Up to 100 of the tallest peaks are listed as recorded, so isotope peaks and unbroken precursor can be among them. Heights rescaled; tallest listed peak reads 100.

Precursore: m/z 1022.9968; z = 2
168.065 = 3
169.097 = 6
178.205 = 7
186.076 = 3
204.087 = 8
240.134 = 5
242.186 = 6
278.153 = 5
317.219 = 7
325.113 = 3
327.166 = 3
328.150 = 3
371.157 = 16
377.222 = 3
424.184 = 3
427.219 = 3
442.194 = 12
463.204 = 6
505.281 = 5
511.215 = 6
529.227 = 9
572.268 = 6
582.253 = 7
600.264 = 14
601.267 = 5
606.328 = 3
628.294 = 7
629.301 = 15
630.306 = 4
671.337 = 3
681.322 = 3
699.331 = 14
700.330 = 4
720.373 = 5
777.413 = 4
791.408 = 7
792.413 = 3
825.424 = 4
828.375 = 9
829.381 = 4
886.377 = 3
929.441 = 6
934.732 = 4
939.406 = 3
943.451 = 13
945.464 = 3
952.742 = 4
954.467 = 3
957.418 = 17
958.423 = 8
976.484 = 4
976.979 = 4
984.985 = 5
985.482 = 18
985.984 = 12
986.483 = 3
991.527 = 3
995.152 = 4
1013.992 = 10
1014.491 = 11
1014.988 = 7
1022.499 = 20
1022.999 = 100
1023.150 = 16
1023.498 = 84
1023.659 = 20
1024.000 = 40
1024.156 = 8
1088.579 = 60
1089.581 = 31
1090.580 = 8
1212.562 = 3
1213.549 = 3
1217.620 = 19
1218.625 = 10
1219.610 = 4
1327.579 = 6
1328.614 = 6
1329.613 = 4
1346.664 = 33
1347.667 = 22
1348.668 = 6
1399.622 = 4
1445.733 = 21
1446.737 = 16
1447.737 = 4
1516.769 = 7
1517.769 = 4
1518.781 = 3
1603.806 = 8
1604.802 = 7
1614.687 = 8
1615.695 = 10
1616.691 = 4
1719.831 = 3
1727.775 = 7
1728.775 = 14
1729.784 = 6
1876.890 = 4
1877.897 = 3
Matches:
* APASDSAVEEPSLANTGAVMK (prob. 99%)
Chemical formula: C85H141N23O33S; Theoretical neutral mass: 2043.9783 Da; Mass error: +0.4 ppm; Bond coverage: 16 of 20; Measured neutral mass: 2043.979 Da; Order not fixed by the main ion series: A1-P2, S12-L13, G17-A18, M20-K21
Annotated peaks: y2 = 278.153 | y3 = 377.222 | y5 = 505.281 | y6 = 606.328 | y7 = 720.373 | y8 = 791.408 | y10 = 991.527 | y11 = 1088.579 | y12 = 1217.620 | y13 = 1346.664 | y14 = 1445.733 | y15 = 1516.769 | y16 = 1603.806 | y19 = 1876.890 | b2 = 169.097 | b3 = 240.134 | b4 = 327.166 | b5 = 442.194 | b6 = 529.227 | b7 = 600.264 | b8 = 699.331 | b9 = 828.375 | b10 = 957.418 | b5-H2O = 424.184 | b6-H2O = 511.215 | b7-H2O = 582.253 | b8-H2O = 681.322 | b10-H2O = 939.406 | a7 = 572.268 | a8 = 671.337 | precursor-H2O++ = 1013.992 | precursor++ = 1022.999 | int PASD = 371.157 | int EPSL = 427.219 | b7 iso1 = 601.267 | b8 iso1 = 700.330 | y8 iso1 = 792.413 | b9 iso1 = 829.381 | b10 iso1 = 958.423 | precursor-H2O++ iso1 = 1014.491 | precursor-H2O++ iso2 = 1014.988 | precursor++ iso1 = 1023.498 | precursor++ iso2 = 1024.000 | y11 iso1 = 1089.581 | y11 iso2 = 1090.580 | y12 iso1 = 1218.625 | y13 iso1 = 1347.667 | y13 iso2 = 1348.668 | y14 iso1 = 1446.737 | y14 iso2 = 1447.737 | y15 iso1 = 1517.769 | y15 iso2 = 1518.781 | y16 iso1 = 1604.802 | y19 iso1 = 1877.897

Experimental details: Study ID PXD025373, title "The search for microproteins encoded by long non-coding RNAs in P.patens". Species: Physcomitrium patens. Peptidomic mass spectrometry of the moss Physcomitrella patens was used to validate translation of small open reading frames predicted in long non-coding RNAs. Recorded for this sample: material: gametophore; extract: endogenous peptides. Undigested sample; no protease applied. Tandem mass spectra were obtained on Q Exactive HF by means of HCD fragmentation.